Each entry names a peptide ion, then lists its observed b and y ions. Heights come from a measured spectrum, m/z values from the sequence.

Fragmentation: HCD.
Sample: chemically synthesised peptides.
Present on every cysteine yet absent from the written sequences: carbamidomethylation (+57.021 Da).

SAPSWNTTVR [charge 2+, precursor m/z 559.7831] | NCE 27
480.749	1000 = y8(2+)
863.437	66 = y7
776.405	66 = y6
960.490	65 = y8
590.326	46 = y5
159.076	35 = b2
476.283	20 = y4
516.267	15 = y9(2+)
175.119	10 = y1
375.235	9 = y3
256.129	4 = b3
388.706	4 = y6(2+)
274.187	4 = y2
432.222	2 = y7(2+)
343.161	2 = b4
529.241	1 = b5

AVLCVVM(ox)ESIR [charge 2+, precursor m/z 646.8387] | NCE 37
171.113	1000 = b2
750.381	829 = y6
849.450	631 = y7
1009.481	499 = y8
651.313	387 = y5
375.235	290 = y3
175.119	274 = y1
504.278	254 = y4
284.197	224 = b3
1122.565	204 = y9
444.228	85 = b4
288.203	77 = y2
505.244	60 = y8(2+)
375.694	35 = y6(2+)
918.442	11 = b8

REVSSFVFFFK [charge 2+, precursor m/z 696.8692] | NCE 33
952.489	1000 = b8
805.420	859 = b7
294.181	699 = y2
1099.557	634 = b9
147.113	427 = y1
706.352	384 = b6
441.250	317 = y3
1246.625	203 = b10
588.318	188 = y4
403.214	157 = b7(2+)
476.748	73 = b8(2+)
559.283	52 = b5
687.386	39 = y5
353.680	28 = b6(2+)
1236.630	25 = y10
550.282	22 = b9(2+)
286.151	18 = b2
1008.519	17 = y8
1107.587	10 = y9
472.251	9 = b4
385.219	8 = b3

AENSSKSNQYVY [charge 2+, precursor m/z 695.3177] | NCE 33
946.422	1000 = b9
201.087	436 = b2
473.715	327 = b9(2+)
281.150	304 = y2
1109.486	295 = b10
182.081	270 = y1
315.130	134 = b3
555.247	127 = b10(2+)
818.364	124 = b8
409.686	91 = b8(2+)
617.289	61 = b6
402.162	59 = b4
1189.548	57 = y10
686.314	52 = y5
988.473	51 = y8
704.321	40 = b7
489.194	36 = b5

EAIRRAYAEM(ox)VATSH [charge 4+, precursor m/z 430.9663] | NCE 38
156.077	1000 = y1
530.780	892 = b9(2+)
531.272	429 = y14(3+)
243.109	248 = y2
466.259	246 = b8(2+)
344.156	152 = y3
415.194	145 = y4
604.298	125 = b10(2+)
430.741	94 = b7(2+)
313.690	38 = b5(2+)
514.262	30 = y5
201.087	21 = b2
349.209	19 = b6(2+)